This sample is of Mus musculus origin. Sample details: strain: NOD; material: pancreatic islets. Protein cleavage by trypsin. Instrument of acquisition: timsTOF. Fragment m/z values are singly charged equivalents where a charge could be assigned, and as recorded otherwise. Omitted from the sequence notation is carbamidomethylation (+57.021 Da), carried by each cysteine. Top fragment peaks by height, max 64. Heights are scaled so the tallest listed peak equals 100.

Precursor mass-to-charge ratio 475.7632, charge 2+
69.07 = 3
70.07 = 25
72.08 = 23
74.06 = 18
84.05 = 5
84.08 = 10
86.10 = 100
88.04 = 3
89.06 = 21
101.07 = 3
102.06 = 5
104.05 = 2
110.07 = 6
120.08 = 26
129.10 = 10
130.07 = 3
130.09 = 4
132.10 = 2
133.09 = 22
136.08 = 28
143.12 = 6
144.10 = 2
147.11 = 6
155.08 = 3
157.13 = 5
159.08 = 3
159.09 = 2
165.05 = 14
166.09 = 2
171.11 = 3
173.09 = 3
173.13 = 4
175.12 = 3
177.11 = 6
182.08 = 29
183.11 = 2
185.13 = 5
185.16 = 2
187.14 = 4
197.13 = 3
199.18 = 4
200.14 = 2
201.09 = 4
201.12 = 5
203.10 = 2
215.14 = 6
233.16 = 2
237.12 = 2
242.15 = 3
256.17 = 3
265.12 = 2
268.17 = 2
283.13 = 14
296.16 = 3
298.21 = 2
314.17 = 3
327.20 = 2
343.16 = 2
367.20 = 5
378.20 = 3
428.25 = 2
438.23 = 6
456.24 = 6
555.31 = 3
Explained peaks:
V immonium: 72.08
T immonium: 74.06
E-H2O immonium: 84.05
L/I immonium: 86.10
a(1): 102.06
Y immonium: 136.08
AV-CO internal: 143.12
AL-CO internal: 157.13
AV internal: 171.11
a(2): 173.09
y(1): 182.08
AL internal: 185.13
LT-CO internal: 187.14
LT-H2O internal: 197.13
b(2): 201.09
LT internal: 215.14
AAV internal: 242.15
ALA internal: 256.17
y(2)-H2O: 265.12
y(2): 283.13
b(3)-H2O: 296.16
b(3): 314.17
ALAA internal: 327.20
b(4)-H2O: 367.20
y(3)-H2O: 378.20
a(5): 428.25
b(5)-H2O: 438.23
b(5): 456.24
b(6): 555.31
Peptide call: EALAAVLTY (very high, 99%)
Calculated monoisotopic mass: 949.5120 Da | Precursor mass error: -0.2 ppm | Backbone bonds with an ion: 6 of 8 | Protein match: Protein transport protein Sec31A (Sec31a, Q3UPL0) | Species: Mus musculus | Precursor neutral mass: 949.512 Da | Cleavage: one end was not made by the enzyme | Residues whose order the peaks leave open: E1-A2